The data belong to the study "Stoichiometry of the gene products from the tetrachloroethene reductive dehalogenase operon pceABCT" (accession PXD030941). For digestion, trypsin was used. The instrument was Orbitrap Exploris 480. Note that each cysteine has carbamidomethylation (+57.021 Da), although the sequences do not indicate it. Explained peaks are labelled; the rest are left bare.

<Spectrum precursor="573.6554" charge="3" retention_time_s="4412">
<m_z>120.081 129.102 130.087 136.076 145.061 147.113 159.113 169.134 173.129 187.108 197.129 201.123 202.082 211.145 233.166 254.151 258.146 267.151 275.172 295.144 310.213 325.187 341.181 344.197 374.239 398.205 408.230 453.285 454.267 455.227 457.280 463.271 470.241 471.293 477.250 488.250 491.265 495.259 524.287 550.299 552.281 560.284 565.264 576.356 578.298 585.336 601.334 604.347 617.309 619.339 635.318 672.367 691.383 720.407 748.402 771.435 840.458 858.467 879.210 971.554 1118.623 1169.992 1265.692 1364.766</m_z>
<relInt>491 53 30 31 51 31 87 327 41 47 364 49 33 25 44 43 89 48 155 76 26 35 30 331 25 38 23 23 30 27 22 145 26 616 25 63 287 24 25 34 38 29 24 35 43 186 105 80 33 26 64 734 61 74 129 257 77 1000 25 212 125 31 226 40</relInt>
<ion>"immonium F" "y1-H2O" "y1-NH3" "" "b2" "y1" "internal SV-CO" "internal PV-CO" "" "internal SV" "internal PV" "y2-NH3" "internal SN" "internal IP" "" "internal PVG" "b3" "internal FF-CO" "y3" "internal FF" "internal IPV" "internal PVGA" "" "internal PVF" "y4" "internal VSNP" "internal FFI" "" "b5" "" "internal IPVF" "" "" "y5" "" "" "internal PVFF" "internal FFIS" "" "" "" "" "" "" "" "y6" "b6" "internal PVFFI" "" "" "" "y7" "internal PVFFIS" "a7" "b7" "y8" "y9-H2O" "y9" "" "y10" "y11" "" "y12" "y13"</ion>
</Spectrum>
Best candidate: SGIPVFFISVSNPVGAK
Posterior probability: 0.99
Competing matches: -
Modifications: none | Formula: C81H127N19O22 | Calculated mass: 1717.9403 Da | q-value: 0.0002 | Neutral mass: 1717.944 Da | Peptide ends: one end was not made by the enzyme